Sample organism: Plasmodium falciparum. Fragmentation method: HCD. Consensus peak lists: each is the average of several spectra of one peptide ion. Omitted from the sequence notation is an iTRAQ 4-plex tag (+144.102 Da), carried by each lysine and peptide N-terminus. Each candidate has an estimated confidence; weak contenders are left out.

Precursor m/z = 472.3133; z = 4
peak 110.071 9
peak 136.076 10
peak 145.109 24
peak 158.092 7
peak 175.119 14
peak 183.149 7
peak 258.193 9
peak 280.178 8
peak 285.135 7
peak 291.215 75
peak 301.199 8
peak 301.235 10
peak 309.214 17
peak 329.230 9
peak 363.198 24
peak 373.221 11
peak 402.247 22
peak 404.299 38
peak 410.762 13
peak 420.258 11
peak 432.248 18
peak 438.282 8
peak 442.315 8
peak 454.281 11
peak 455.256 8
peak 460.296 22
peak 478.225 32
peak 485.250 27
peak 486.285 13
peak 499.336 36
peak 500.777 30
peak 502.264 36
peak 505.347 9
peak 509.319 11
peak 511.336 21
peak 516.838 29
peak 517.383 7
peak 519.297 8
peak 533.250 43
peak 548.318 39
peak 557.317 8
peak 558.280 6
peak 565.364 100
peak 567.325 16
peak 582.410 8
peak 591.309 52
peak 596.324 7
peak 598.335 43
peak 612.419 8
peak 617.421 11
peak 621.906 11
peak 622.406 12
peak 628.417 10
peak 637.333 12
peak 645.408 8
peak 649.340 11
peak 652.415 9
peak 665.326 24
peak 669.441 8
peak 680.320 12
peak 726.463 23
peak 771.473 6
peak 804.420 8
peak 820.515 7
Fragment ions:
565.364	y8++
548.318	y4
516.838	y7++
145.109	whole tag
402.247	y5-NH3++
460.296	y6++
175.119	y1
410.762	y5++
622.406	y9++ iso1
621.906	y9++
136.076	immonium Y
582.410	internal PLVK
820.515	y5
158.092	y1-NH3
What it could be:
- VKQLPLVKPYLR, 99%
Modifications: only the fixed ones | Calculated monoisotopic mass: 1885.2242 Da | Bond coverage: 7 of 11